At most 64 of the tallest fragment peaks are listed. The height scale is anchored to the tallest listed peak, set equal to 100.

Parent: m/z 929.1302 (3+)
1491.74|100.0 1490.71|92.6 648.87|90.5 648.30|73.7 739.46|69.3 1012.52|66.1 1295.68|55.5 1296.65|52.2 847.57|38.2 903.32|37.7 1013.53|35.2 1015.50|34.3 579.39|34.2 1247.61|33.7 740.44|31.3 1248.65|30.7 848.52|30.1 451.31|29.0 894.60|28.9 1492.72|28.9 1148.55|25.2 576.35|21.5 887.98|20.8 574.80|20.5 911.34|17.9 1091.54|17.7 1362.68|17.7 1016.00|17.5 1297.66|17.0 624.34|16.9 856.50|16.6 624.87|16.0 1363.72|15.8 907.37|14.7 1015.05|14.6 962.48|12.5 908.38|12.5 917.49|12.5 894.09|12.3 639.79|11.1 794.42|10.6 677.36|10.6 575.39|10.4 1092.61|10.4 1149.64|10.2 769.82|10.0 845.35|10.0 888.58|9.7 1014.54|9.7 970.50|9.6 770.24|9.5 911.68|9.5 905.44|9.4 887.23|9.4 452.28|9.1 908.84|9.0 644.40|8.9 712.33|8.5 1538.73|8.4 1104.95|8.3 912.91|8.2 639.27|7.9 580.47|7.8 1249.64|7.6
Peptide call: [TMTpro]-DGVTGLDEGVDQPWSWC[Carbamidomethyl]QK[TMTpro]
Assignment confidence: almost certain, 99%
Modified residues: a TMTpro tag on the N-terminus, carbamidomethylation on C17 and a TMTpro tag on K19
Bond coverage: 14 of 18
From protein: Cytochrome (KY5_7180c, A0A291QKV5)
Residues: 206-224
Precursor neutral mass: 2784.369 Da
Stretches of unproven order: D1-V3, G5-L6, S15-W16
Peak annotations:
1491.74|100.0 [b12 iso1] 1490.71|92.6 [b12] 648.87|90.5 [unknown] 648.30|73.7 [y7^2] 739.46|69.3 [y3] 1012.52|66.1 [y5] 1295.68|55.5 [y7] 1296.65|52.2 [y7 iso1] 847.57|38.2 [b6] 903.32|37.7 [unknown] 1013.53|35.2 [y5 iso1] 1015.50|34.3 [unknown] 579.39|34.2 [y2] 1247.61|33.7 [b10] 740.44|31.3 [y3 iso1] 1248.65|30.7 [b10 iso1] 848.52|30.1 [unknown] 451.31|29.0 [y1] 894.60|28.9 [unknown] 1492.72|28.9 [unknown] 1148.55|25.2 [b9] 576.35|21.5 [b3] 887.98|20.8 [unknown] 574.80|20.5 [b9^2] 911.34|17.9 [unknown] 1091.54|17.7 [b8] 1362.68|17.7 [b11] 1016.00|17.5 [unknown] 1297.66|17.0 [unknown] 624.34|16.9 [b10^2] 856.50|16.6 [unknown] 624.87|16.0 [unknown] 1363.72|15.8 [b11 iso1] 907.37|14.7 [unknown] 1015.05|14.6 [b16-H2O^2] 962.48|12.5 [b7] 908.38|12.5 [unknown] 917.49|12.5 [unknown] 894.09|12.3 [unknown] 639.79|11.1 [unknown] 794.42|10.6 [b13^2] 677.36|10.6 [b4] 575.39|10.4 [unknown] 1092.61|10.4 [b8 iso1] 1149.64|10.2 [b9 iso1] 769.82|10.0 [y9^2] 845.35|10.0 [unknown] 888.58|9.7 [unknown] 1014.54|9.7 [unknown] 970.50|9.6 [unknown] 770.24|9.5 [unknown] 911.68|9.5 [unknown] 905.44|9.4 [unknown] 887.23|9.4 [unknown] 452.28|9.1 [y1 iso1] 908.84|9.0 [unknown] 644.40|8.9 [unknown] 712.33|8.5 [y8^2] 1538.73|8.4 [y9] 1104.95|8.3 [unknown] 912.91|8.2 [unknown] 639.27|7.9 [y7-H2O^2] 580.47|7.8 [y2 iso1] 1249.64|7.6 [unknown]

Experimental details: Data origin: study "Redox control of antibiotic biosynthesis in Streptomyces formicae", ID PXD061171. The sample was taken from Streptomyces formicae. Digested with trypsin. Acquisition details: instrument Orbitrap Eclipse, fragmentation CID. MS2 resolution: low (0.5 m/z tolerance).